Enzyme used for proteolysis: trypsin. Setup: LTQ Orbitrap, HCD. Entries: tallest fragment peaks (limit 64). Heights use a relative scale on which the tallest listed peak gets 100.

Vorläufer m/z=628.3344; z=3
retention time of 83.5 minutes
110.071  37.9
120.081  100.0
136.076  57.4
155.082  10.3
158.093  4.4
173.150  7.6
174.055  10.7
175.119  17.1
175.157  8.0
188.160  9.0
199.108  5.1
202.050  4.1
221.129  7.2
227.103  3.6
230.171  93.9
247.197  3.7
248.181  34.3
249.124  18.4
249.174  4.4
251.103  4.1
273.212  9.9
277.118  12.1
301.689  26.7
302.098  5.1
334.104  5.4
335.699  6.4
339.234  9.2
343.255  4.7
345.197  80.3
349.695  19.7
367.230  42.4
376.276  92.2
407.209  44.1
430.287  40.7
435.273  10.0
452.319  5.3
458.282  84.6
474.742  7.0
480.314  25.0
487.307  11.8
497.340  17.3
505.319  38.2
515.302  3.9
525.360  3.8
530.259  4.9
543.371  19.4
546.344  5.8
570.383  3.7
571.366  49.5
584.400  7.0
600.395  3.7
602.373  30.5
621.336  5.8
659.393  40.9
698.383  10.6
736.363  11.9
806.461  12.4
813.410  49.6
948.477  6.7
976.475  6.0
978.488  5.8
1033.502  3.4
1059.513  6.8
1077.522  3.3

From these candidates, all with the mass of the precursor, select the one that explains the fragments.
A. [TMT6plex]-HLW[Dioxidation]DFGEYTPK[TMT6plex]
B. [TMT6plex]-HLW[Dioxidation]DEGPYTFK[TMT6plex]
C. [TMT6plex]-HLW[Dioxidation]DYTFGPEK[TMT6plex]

Selected: C, [TMT6plex]-HLW[Dioxidation]DYTFGPEK[TMT6plex]. How many b and y ions match? 7 for A, 7 for B and 14 for C.

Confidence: fairly high
Peak identities: immonium H at 110.07, immonium F at 120.08, immonium Y at 136.08, int(GP) at 155.08, int(PE-CO) at 199.11, int(TF-CO) at 221.13, int(PE) at 227.10, whole tag at 230.17, int(TF) at 249.12, y3^2 at 301.69, int(W[Dioxidation]D) at 334.10, a1 at 339.23, b3^2 at 349.70, b1 at 367.23, y1 at 376.28, b4^2 at 407.21, a2 at 452.32, b2 at 480.31, y2-H2O at 487.31, y2 at 505.32, b6-H2O^2 at 530.26, y3 at 602.37, y4 at 659.39, b3 at 698.38, y5 at 806.46, b4 at 813.41, a5 at 948.48, b5 at 976.48, b6-H2O at 1059.51, b6 at 1077.52